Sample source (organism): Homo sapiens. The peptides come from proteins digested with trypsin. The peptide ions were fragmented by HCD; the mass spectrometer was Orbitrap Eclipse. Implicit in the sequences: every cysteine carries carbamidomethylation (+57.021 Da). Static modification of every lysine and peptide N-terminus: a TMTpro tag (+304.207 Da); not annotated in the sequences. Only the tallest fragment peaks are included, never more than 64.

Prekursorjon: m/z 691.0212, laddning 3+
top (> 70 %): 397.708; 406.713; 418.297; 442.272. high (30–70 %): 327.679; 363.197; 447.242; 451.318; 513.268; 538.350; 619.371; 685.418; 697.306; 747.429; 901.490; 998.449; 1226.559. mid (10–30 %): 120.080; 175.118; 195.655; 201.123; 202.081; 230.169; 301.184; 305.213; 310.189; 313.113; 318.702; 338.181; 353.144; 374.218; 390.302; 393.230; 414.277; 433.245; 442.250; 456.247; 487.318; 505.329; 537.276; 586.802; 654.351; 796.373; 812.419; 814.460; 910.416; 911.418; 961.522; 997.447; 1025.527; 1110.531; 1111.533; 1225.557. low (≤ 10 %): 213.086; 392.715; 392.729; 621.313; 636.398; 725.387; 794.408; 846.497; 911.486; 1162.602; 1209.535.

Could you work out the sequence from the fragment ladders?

The precursor at m/z 691.0212 with charge 3+ has a neutral mass of 2070.042 Da.

y ions: C-terminus first, starting mass water plus a proton (19.018):
y1 175.118: +156.100 = R
y2 338.181: +163.063 = Y
y4 537.276: +199.095 = possibly A + Q (order not shown)
y5 697.306: +160.030 = C(+57.02)
y6 796.373: +99.067 = V
y7 910.416: +114.043 = N
y8 997.447: +87.031 = S
y9 1110.531: +113.084 = L/I
y10 1225.557: +115.026 = D
Going from the last y ion to the whole peptide (MH+): 845.49 = residues not identified by this step

We read the b series from the N-terminus, starting from a proton (1.007):
b1 418.297: +417.290 = L/I with the terminal +304.21
b2 505.329: +87.032 = S
b3 619.371: +114.042 = N
b4 747.429: +128.058 = Q
b5 846.497: +99.068 = V
b6 961.522: +115.025 = D

From these steps alone: LSNQVDLSNVC<gap 199.095>YR. L stands for leucine or isoleucine, which have the same mass.

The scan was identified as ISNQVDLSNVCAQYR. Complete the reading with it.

199.095: AQ, 199.096 by calculation
Whole peptide: calculated 2070.049 Da, measured 2070.042.

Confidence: almost certain
Fragment annotation:
175.118  y1
305.213  intact tag
338.181  y2
390.302  a1
418.297  b1
487.318  b2-H2O
505.329  b2
537.276  y4
619.371  b3
697.306  y5
747.429  b4
796.373  y6
846.497  b5
910.416  y7
911.418  y7 M+1
961.522  b6
997.447  y8
1110.531  y9
1111.533  y9 M+1
1225.557  y10